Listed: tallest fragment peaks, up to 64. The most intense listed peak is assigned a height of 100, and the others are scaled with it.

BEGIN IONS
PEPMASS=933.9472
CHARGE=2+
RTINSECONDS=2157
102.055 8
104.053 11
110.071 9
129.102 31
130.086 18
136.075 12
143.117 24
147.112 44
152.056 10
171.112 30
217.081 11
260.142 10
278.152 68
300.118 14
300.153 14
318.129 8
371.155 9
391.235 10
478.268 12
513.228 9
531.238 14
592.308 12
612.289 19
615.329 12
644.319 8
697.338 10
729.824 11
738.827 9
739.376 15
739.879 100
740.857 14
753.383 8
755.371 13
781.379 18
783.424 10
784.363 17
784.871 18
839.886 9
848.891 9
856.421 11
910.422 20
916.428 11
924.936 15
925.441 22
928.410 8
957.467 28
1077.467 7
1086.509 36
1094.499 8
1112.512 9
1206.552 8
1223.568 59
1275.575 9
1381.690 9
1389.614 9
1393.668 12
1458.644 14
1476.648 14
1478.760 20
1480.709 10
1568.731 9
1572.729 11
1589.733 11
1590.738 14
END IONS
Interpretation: GLESSGIHETTYNSIMK
Confidence: very strong
Competing matches: nothing close
Modifications: none
Calculated mass: 1865.8829 Da
Precursor mass error: -1.6 ppm
Cleavages seen: 15 of 16
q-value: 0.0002
Cleavage: one end was not made by the enzyme
Marked peaks: {"102.055": "imm(E)", "104.053": "imm(M)", "110.071": "imm(H)", "129.102": "y1-H2O+", "130.086": "y1-NH3+", "136.075": "imm(Y)", "143.117": "a2+", "147.112": "y1+", "171.112": "b2+", "217.081": "internal ES", "260.142": "y2-H2O+", "278.152": "y2+", "300.153": "b3+", "391.235": "y3+", "478.268": "y4+", "513.228": "b6-H2O+", "531.238": "b6+", "592.308": "y5+", "612.289": "y10++", "644.319": "b7+", "697.338": "y12++", "729.824": "b14-H2O++", "738.827": "b14++", "740.857": "y13++", "753.383": "a8+", "755.371": "y6+", "781.379": "b8+", "784.363": "y14++", "784.871": "y14++ M+1", "839.886": "y15-H2O++", "848.891": "y15++", "856.421": "y7+", "910.422": "b9+", "924.936": "parent-H2O++", "925.441": "parent-H2O++ M+1", "957.467": "y8+", "1086.509": "y9+", "1094.499": "b11-H2O+", "1112.512": "b11+", "1206.552": "y10-NH3+", "1223.568": "y10+", "1275.575": "b12+", "1389.614": "b13+", "1393.668": "y12+", "1458.644": "b14-H2O+", "1476.648": "b14+", "1480.709": "y13+", "1589.733": "b15+", "1590.738": "b15+ M+1"}

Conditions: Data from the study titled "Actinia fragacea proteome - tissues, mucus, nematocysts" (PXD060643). Material from Actinia fragacea was analysed. Sample conditions: extract: SDT buffer protein extract, trypsin digest. The digest was prepared with trypsin. Recorded on Q Exactive HF.